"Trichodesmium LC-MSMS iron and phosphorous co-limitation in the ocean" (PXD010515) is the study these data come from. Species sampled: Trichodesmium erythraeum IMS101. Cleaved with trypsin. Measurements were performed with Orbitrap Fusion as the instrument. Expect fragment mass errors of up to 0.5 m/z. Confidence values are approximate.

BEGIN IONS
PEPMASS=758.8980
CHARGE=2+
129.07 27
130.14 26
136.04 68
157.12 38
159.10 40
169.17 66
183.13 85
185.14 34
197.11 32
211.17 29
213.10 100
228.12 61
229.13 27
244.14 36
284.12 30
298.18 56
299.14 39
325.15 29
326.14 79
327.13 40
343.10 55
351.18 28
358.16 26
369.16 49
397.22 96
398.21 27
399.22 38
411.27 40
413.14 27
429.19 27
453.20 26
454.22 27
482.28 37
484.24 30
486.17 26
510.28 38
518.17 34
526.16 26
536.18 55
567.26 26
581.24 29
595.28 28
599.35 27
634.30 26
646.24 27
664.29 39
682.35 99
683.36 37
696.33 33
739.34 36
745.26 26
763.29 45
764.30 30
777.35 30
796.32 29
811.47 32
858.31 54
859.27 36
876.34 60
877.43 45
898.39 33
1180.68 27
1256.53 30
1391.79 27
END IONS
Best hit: VQDFSGEIPDIAIL
Probability correct: 90%
Calculated monoisotopic mass: 1515.7821 Da; Mass error: -0.4 ppm; Intensity explained: 22%; Backbone bonds with an ion: 6 of 13; Protein match: Chromophore lyase CpcT/CpeT 1 (cpcT1, Q117G4); Protein's organism: Trichodesmium erythraeum; Observed mass: 1515.781 Da; Stretches of unproven order: V1-Q2, F4-G6, P9-D10, I11-L14
Interpreted peaks:
ion	m/z
y4	429.19
b2	228.12
b3	343.10
b6	634.30
b7	763.29
b8	876.34
y3-H2O	298.18
y4-H2O	411.27
y5-H2O	526.16
b2-NH3	211.17
b3-H2O	325.15
b3-NH3	326.14
b7-H2O	745.26